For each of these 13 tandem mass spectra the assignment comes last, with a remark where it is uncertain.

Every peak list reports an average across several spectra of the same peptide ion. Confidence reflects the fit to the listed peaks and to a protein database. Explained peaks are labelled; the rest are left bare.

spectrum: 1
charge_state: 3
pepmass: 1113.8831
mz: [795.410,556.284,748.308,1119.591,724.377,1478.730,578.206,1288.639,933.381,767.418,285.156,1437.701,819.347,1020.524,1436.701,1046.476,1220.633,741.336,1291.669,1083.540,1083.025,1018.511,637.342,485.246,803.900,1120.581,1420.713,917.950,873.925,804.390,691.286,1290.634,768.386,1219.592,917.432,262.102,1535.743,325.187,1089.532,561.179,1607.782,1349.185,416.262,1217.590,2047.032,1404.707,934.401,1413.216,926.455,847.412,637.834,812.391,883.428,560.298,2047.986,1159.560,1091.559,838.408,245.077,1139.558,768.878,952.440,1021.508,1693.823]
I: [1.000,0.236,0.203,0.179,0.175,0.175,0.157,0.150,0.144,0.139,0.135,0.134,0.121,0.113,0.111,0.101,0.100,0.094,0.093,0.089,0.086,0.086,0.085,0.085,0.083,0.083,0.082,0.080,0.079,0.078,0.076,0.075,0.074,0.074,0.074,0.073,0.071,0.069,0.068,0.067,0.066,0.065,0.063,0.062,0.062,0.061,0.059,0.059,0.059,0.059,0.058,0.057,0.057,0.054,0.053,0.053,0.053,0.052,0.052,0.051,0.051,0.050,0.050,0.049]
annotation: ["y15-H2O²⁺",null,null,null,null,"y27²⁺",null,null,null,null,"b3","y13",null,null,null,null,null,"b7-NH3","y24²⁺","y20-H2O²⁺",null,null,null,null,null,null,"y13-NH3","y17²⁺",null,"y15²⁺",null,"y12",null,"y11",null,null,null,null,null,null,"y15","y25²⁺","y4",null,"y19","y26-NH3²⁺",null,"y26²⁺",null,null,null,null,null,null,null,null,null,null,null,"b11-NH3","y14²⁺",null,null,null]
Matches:
#1 GLNVMQN[Deamidated]LLTAHPDVQAVFAQ[Deamidated]N[Deamidated]DEMALGALR: 85%
#2 something unlisted: 15%
Modifications: deamidation on N7, deamidation on Q21 and deamidation on N22; Bonds covered: 13 of 30

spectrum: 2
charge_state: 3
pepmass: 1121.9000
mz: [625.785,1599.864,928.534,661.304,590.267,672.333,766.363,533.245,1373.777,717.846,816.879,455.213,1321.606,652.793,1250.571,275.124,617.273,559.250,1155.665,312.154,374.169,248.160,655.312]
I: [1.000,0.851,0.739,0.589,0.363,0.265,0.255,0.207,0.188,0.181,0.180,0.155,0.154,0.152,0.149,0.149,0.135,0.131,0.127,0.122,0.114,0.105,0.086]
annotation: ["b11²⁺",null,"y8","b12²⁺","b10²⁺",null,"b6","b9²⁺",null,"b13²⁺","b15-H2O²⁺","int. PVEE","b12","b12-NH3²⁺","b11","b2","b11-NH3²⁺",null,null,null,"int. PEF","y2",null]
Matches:
#1 HHQTYVNNANAALESLPEFAN[Deamidated]LPVEELITK: 90%
Modifications: deamidation on N21; Bonds covered: 9 of 29

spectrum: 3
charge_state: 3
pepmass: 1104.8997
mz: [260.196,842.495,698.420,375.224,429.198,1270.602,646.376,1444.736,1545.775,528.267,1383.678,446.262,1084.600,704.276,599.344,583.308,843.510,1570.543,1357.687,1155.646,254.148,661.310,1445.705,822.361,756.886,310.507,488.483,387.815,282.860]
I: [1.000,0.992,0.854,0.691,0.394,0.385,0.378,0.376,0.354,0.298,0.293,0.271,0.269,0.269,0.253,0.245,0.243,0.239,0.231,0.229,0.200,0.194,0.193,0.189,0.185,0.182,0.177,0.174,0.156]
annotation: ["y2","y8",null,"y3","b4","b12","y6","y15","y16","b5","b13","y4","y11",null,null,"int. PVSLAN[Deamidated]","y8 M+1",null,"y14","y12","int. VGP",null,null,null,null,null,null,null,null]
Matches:
#1 GIEEVGPN[Deamidated]NVPYIVATITSN[Deamidated]SAGGQPVSLAN[Deamidated]LK: 50%
#2 GIEEVGPNN[Deamidated]VPYIVATITSN[Deamidated]SAGGQPVSLAN[Deamidated]LK: 40%
Same sequence; the site is what is uncertain.

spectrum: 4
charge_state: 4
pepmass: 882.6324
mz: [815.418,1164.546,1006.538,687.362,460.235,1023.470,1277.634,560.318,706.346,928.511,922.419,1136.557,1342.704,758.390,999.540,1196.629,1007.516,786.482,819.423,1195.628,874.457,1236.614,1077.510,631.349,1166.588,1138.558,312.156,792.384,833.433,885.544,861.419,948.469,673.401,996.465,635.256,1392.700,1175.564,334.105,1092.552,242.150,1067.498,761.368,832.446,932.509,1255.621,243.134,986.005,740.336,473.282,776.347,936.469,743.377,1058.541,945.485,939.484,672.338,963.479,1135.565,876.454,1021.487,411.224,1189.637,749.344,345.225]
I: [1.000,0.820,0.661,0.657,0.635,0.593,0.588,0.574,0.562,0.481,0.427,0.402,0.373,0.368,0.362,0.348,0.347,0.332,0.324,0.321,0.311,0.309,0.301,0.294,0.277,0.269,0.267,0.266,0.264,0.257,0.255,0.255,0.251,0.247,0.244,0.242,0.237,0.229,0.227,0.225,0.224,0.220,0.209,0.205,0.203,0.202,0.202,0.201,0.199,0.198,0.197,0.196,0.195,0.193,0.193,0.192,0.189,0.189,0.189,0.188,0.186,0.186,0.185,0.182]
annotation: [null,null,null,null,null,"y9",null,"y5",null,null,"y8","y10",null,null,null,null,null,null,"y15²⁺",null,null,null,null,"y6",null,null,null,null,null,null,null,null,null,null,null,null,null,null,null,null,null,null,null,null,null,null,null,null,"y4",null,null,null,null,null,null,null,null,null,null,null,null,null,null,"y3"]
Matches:
#1 GSMEEWQAM[Oxidation]GVMNYEMESATLLTMC[Carbamidomethyl]ASQGLR: 35%
#2 GSMEEWQAMGVM[Oxidation]NYEMESATLLTMC[Carbamidomethyl]ASQGLR: 20%
#3 GSMEEWQAMGVMNYEM[Oxidation]ESATLLTMC[Carbamidomethyl]ASQGLR: 15%
#4 GSM[Oxidation]EEWQAMGVMNYEMESATLLTMC[Carbamidomethyl]ASQGLR: 15%
Same sequence; the site is what is uncertain.

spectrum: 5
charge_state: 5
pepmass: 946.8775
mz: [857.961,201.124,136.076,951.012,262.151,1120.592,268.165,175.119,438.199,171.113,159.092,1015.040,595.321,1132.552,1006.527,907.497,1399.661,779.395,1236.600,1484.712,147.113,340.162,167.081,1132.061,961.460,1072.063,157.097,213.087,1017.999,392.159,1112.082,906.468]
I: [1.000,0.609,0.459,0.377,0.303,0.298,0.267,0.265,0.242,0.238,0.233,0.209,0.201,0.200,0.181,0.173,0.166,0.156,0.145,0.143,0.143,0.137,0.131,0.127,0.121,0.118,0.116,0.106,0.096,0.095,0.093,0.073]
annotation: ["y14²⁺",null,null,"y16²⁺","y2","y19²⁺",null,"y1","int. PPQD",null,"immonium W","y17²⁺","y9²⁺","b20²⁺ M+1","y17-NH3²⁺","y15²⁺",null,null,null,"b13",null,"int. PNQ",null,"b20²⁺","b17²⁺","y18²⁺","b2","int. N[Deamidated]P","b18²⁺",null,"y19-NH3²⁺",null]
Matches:
#1 GVSFEIEHVEKDNPPQDLIDLN[Deamidated]PNQSVPTLVDRELTLWESR: 85%
#2 something unlisted: 15%
Modifications: deamidation on N22; Bonds covered: 14 of 40

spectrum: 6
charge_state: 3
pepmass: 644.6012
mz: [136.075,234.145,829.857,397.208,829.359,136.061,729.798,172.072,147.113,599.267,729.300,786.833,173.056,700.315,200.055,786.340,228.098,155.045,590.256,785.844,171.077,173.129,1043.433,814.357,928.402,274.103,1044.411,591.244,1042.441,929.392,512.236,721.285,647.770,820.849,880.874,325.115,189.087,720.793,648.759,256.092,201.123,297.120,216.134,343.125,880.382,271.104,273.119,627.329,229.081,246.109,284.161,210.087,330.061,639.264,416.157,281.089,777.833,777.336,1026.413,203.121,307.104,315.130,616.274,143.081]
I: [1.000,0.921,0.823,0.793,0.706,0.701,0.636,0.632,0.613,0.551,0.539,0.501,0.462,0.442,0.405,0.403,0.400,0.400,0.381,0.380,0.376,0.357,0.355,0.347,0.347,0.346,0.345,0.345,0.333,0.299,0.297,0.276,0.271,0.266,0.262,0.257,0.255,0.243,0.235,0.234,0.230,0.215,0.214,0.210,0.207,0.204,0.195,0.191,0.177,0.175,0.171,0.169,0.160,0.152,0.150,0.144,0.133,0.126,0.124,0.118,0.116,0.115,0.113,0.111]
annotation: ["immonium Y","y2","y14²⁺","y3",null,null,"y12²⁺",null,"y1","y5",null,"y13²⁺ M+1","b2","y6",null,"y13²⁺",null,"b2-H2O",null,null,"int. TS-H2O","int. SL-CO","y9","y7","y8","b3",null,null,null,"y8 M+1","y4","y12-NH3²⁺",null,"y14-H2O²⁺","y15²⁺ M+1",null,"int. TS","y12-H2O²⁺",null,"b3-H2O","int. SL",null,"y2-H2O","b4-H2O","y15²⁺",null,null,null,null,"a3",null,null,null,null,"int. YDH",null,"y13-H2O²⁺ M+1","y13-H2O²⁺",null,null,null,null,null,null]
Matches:
#1 GN[Deamidated]TSLYDHN[Deamidated]NNTSDYSK: 45%
#2 GN[Deamidated]TSLYDHNN[Deamidated]NTSDYSK: 40%
#3 GN[Deamidated]TSLYDHNNN[Deamidated]TSDYSK: 5%
Same sequence; the site is what is uncertain.

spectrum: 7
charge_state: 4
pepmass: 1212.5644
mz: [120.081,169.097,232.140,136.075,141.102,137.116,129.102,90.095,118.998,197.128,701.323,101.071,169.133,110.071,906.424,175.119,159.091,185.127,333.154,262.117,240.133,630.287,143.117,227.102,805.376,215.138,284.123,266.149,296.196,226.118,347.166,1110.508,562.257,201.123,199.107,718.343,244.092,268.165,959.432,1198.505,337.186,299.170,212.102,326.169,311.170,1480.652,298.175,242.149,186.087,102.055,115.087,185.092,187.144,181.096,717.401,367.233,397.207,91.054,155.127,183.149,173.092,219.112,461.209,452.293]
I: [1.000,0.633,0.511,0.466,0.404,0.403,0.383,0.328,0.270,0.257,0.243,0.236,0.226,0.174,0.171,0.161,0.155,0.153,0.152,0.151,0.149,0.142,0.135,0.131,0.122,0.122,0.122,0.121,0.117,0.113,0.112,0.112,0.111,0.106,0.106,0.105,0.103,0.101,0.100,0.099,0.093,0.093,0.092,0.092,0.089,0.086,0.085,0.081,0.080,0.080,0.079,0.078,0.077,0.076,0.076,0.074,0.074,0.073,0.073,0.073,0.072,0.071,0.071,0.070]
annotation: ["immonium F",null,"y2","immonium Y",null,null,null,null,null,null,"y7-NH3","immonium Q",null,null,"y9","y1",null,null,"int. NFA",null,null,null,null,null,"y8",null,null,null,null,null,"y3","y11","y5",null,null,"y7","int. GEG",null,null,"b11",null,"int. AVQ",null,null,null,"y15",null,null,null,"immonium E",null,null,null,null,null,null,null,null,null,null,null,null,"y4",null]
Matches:
#1 GN[Deamidated]GFATYRNTDFFGLVDGLNFAVQYQGKNGNPSGEGFTSGVTNN[Deamidated]GR: 45%
#2 GNGFATYRN[Deamidated]TDFFGLVDGLNFAVQYQGKNGNPSGEGFTSGVTNN[Deamidated]GR: 5%
#3 something unlisted: 50%
Same sequence; the site is what is uncertain.

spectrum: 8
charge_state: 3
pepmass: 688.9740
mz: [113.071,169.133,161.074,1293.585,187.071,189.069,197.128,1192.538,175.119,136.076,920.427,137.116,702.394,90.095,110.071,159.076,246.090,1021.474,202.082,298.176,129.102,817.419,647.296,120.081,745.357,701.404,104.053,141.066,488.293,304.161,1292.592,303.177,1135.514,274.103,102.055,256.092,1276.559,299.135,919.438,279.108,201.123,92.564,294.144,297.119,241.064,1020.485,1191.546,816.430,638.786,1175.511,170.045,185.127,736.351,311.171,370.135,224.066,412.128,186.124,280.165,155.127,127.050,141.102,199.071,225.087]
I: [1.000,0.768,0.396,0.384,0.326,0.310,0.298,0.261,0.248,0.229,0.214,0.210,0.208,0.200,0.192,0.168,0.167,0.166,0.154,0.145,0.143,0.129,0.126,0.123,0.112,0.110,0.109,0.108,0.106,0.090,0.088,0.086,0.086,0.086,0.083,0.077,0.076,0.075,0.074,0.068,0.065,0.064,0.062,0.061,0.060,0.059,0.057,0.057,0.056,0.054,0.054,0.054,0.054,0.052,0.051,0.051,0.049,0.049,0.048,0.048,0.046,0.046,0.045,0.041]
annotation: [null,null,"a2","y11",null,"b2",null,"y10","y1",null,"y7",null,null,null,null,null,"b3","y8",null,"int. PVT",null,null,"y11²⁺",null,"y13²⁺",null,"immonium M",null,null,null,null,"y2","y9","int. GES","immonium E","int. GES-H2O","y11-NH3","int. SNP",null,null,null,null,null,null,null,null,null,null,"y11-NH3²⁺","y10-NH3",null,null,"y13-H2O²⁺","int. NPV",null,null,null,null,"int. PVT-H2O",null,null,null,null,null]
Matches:
#1 GMGESNPVTGNTC[Carbamidomethyl]DN[Deamidated]VKQR: 80%
#2 GMGESNPVTGN[Deamidated]TC[Carbamidomethyl]DNVKQR: 15%
Same sequence; the site is what is uncertain.

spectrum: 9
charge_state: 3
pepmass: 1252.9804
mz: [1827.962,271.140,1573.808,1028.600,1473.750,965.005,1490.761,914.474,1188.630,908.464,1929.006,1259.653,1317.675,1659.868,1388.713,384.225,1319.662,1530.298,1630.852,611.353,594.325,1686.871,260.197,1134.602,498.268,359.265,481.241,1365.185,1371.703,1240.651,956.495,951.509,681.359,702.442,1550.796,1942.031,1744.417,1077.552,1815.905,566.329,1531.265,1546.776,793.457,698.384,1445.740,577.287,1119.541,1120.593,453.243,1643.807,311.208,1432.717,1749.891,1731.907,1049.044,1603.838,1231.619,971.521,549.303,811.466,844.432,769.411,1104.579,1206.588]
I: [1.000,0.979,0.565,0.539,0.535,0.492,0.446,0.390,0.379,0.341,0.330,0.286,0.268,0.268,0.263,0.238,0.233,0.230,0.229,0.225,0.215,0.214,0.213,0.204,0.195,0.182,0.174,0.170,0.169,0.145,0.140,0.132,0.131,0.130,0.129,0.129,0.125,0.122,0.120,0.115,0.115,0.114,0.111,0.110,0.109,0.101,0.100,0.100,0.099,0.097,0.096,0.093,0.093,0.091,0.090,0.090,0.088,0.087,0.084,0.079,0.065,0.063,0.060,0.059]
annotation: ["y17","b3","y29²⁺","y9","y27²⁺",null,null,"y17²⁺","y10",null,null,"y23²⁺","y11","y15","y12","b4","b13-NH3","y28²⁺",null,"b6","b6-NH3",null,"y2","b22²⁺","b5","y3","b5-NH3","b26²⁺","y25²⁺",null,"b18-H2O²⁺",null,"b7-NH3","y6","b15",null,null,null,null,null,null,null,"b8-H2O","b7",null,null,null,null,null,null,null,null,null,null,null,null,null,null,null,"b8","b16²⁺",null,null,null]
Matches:
#1 GNVINLSLGFSHPVDHQ[Deamidated]LPAGITAEC[Carbamidomethyl]PTQTEIVLK: 99%
Modifications: deamidation on Q17 and carbamidomethylation on C26; Bonds covered: 20 of 34

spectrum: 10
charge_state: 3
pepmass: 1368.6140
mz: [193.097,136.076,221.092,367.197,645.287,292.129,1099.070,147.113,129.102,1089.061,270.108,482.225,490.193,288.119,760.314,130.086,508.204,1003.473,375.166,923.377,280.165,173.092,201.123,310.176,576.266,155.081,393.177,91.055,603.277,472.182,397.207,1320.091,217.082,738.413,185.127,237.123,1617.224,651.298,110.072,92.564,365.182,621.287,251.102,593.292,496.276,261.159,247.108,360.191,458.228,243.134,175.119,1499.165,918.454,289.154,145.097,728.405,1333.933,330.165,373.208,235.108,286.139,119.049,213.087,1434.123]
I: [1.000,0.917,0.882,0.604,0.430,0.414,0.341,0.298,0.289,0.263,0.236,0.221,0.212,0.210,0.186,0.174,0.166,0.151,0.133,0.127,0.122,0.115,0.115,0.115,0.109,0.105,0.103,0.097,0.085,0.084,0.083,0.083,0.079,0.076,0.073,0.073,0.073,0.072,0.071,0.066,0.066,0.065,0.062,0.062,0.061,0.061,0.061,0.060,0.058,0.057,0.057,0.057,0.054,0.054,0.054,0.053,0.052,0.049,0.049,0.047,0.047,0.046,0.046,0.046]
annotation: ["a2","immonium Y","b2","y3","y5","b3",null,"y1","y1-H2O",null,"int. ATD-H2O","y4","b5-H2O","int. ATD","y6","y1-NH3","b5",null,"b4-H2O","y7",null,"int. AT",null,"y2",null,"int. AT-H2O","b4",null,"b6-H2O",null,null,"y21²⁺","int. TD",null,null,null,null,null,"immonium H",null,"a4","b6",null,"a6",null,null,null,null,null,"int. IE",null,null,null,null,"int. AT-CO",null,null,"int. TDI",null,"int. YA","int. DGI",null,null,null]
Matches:
#1 GYATDIEMIGIEDGIVEFHRNNETTSC[Carbamidomethyl]KYDYDGYK: 90%
Modifications: carbamidomethylation on C27; Bonds covered: 13 of 34

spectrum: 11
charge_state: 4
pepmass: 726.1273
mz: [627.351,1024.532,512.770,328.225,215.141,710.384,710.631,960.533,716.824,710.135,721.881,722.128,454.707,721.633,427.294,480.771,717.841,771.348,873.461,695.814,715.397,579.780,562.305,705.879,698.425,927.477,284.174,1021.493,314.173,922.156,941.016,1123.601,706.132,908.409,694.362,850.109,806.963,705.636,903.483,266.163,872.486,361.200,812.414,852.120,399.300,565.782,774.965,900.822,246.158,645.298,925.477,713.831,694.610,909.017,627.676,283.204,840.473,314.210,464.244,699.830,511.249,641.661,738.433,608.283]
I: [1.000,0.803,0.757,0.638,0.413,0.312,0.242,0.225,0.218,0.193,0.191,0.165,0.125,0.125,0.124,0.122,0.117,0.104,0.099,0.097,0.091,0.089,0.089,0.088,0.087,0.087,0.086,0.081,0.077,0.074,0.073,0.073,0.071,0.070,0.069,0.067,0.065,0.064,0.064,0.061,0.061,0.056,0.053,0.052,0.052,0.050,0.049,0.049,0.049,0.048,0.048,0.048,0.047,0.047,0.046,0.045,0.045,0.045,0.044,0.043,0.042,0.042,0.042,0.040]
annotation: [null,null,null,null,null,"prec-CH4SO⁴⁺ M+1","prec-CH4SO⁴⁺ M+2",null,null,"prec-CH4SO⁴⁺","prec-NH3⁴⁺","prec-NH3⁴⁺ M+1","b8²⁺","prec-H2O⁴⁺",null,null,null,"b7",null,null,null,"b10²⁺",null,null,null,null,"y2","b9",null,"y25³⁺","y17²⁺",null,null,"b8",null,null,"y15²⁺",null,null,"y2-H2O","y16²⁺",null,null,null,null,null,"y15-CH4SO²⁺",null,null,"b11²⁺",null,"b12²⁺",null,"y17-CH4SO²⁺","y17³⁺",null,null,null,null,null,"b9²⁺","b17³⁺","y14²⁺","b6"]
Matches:
#1 HGGQEVYHIHMHLLGGRPLGPM[Oxidation]LAHK: 90%
Modifications: oxidation on M22; Bonds covered: 10 of 25

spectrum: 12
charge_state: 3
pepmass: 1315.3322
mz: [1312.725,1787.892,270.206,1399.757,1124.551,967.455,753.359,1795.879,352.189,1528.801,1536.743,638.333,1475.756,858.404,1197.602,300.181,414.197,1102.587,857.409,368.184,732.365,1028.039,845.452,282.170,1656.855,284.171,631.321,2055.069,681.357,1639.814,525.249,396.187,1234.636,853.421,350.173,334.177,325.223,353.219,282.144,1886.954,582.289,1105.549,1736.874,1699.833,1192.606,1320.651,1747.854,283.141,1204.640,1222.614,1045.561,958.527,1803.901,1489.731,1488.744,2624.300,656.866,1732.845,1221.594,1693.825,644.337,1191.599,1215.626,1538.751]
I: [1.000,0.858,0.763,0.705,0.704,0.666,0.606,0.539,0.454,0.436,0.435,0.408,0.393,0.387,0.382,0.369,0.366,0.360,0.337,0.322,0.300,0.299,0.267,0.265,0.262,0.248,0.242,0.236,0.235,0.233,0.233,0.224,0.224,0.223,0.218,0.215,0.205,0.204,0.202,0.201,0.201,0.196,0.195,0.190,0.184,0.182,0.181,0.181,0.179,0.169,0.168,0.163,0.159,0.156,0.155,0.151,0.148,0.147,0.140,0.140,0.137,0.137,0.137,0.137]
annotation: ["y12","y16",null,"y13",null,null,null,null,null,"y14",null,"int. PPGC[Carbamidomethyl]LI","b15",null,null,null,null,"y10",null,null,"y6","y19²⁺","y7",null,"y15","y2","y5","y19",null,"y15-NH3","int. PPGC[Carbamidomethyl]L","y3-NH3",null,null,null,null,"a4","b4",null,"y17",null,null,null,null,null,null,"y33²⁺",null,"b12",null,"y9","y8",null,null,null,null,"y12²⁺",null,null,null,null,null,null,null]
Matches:
#1 GVPVPPGC[Carbamidomethyl]LIDVN[Deamidated]GVPTTN[Deamidated]PAVMQESPLGSLLTFAEHK: 99%
Modifications: carbamidomethylation on C8, deamidation on N13 and deamidation on N19; Bonds covered: 18 of 37

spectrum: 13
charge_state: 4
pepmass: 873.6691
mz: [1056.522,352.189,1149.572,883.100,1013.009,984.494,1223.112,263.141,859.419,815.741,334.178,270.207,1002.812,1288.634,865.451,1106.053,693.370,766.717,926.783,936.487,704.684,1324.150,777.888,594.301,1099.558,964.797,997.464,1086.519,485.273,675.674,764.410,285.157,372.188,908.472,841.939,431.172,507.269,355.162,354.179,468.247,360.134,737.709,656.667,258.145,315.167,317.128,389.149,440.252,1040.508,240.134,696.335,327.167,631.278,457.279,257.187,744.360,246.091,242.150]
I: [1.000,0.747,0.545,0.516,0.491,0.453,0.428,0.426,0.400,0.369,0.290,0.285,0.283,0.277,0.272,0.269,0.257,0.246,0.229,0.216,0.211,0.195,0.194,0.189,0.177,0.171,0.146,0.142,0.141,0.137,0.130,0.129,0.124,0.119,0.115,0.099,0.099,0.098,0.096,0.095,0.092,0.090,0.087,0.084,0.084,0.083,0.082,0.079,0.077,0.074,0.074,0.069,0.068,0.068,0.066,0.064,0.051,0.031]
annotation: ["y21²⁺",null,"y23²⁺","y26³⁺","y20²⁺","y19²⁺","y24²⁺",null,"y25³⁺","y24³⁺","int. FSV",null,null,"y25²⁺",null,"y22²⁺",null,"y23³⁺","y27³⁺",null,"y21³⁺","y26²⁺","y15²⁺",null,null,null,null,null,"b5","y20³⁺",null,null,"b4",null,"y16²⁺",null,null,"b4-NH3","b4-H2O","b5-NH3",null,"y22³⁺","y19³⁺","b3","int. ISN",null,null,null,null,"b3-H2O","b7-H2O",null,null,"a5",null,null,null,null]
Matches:
#1 GISNLNN[Deamidated]MAMFSVSGPGMKGMVGMAARVFAAMSR: 45%
#2 GISNLN[Deamidated]NMAMFSVSGPGMKGMVGMAARVFAAMSR: 45%
Same sequence; the site is what is uncertain.

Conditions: The origin of the sample is Escherichia coli. Dissociation method: HCD.